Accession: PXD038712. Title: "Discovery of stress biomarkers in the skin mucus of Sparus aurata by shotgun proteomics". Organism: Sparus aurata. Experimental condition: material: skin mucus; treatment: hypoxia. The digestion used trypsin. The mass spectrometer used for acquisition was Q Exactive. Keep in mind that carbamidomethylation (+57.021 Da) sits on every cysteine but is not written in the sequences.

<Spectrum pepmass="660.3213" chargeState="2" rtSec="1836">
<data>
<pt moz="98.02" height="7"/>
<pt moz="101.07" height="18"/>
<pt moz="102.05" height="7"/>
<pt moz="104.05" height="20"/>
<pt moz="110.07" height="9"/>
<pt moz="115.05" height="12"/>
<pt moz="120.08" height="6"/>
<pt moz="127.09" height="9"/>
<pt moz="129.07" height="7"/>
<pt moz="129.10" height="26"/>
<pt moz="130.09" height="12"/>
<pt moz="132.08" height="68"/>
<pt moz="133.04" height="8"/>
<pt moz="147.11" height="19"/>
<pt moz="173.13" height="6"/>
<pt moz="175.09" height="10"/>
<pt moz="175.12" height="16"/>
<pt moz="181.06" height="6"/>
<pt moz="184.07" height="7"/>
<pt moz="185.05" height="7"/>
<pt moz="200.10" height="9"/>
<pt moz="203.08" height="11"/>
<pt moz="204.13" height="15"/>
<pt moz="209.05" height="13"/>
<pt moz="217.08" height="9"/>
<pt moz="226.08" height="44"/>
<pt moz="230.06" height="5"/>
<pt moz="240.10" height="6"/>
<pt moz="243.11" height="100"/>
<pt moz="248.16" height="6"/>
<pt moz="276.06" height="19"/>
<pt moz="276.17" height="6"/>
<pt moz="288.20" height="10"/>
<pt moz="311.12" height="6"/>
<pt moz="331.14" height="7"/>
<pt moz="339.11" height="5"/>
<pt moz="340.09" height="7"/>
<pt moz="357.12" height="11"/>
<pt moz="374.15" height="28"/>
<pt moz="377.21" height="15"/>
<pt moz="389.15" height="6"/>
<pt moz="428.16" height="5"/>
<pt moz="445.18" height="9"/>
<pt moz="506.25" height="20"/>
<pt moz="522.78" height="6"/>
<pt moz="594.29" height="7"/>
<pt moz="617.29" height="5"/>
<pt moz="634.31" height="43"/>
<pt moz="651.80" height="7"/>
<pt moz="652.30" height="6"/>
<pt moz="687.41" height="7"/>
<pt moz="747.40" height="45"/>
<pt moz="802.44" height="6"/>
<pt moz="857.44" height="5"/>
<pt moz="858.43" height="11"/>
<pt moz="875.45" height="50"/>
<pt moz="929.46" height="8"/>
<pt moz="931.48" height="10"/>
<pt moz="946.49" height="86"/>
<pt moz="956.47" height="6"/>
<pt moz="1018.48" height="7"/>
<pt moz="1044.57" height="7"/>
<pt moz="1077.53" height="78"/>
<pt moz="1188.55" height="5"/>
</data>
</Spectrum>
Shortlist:
- NQMAQIQETTR, probability 0.99
Molecular formula: C52H90N18O20S
Precursor mass error: -1.4 ppm
Explained intensity: 65%
Cleavages seen: 9 of 10
From protein: GTPase-activating protein and VPS9 domain-containing protein 1 (GAPVD1, A0A671UMW0)
Position in protein: 1183-1193
Taxon: Sparus aurata
Fragment ions: immonium Q (101.07); immonium E (102.05); immonium M (104.05); internal-MA-CO (175.09); y1 (175.12); internal-AQ (200.10); internal-MA (203.08); b2-NH3 (226.08); b2 (243.11); y2 (276.17); internal-QMA (331.14); b3-NH3 (357.12); b3 (374.15); y3 (377.21); b4-NH3 (428.16); b4 (445.18); y4 (506.25); y10-H2O^2 (594.29); y5-NH3 (617.29); y5 (634.31); precursor-NH3^2 (651.80); y6 (747.40); y7-H2O (857.44); y7-NH3 (858.43); y7 (875.45); y8-NH3 (929.46); y8 (946.49); y9 (1077.53); y10-NH3 (1188.55)